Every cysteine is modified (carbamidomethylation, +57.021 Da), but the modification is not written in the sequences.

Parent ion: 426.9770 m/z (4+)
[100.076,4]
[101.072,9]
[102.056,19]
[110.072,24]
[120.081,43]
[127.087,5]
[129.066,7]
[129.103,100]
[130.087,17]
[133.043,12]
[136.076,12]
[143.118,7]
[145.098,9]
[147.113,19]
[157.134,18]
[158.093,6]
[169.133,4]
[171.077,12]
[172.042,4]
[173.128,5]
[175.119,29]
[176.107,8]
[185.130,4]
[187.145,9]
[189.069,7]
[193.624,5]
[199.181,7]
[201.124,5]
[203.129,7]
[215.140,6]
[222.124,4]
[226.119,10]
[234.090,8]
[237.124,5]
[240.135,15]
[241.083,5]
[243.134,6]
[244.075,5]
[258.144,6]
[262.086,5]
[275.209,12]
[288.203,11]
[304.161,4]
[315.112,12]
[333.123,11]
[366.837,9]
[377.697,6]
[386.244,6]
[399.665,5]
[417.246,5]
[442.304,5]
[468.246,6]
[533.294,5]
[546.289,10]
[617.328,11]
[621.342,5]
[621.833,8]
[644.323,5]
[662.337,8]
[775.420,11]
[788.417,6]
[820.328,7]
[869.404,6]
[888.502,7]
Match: CTALQDKLLEEEKK
Probability: 0.99
Mass error: +1.5 ppm | Protein: THO complex subunit 2 (THOC2, Q8NI27) | Organism: Homo sapiens | Precursor neutral mass: 1703.879 Da | Order taken from the database: C1-T2, L4-K7
Annotated peaks:
[100.076,4] = unknown
[101.072,9] = imm. Q
[102.056,19] = imm. E
[110.072,24] = unknown
[120.081,43] = unknown
[127.087,5] = unknown
[129.066,7] = unknown
[129.103,100] = y1-H2O
[130.087,17] = y1-NH3
[133.043,12] = a1
[136.076,12] = unknown
[143.118,7] = unknown
[145.098,9] = unknown
[147.113,19] = y1
[157.134,18] = unknown
[158.093,6] = unknown
[169.133,4] = unknown
[171.077,12] = unknown
[172.042,4] = unknown
[173.128,5] = unknown
[175.119,29] = unknown
[176.107,8] = unknown
[185.130,4] = unknown
[187.145,9] = unknown
[189.069,7] = unknown
[193.624,5] = y3-H2O++
[199.181,7] = unknown
[201.124,5] = unknown
[203.129,7] = unknown
[215.140,6] = unknown
[222.124,4] = unknown
[226.119,10] = unknown
[234.090,8] = a2
[237.124,5] = unknown
[240.135,15] = unknown
[241.083,5] = unknown
[243.134,6] = unknown
[244.075,5] = b2-H2O
[258.144,6] = y4-H2O++
[262.086,5] = b2
[275.209,12] = y2
[288.203,11] = unknown
[304.161,4] = unknown
[315.112,12] = b3-H2O
[333.123,11] = b3
[366.837,9] = unknown
[377.697,6] = unknown
[386.244,6] = y3-H2O
[399.665,5] = unknown
[417.246,5] = unknown
[442.304,5] = unknown
[468.246,6] = unknown
[533.294,5] = y4
[546.289,10] = unknown
[617.328,11] = unknown
[621.342,5] = y10-H2O++
[621.833,8] = y10-NH3++
[644.323,5] = y5-H2O
[662.337,8] = y5
[775.420,11] = y6
[788.417,6] = unknown
[820.328,7] = unknown
[869.404,6] = unknown
[888.502,7] = y7

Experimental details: The sample is from Homo sapiens. Experimental condition: strain: primary human umbilical vein endothelial cells (HUVEC); material: cells; extract: nuclear protein fraction; treatment: untreated control; method: Q Exactive, data-dependent label-free. enzyme=trypsin. Fragmentation type: HCD.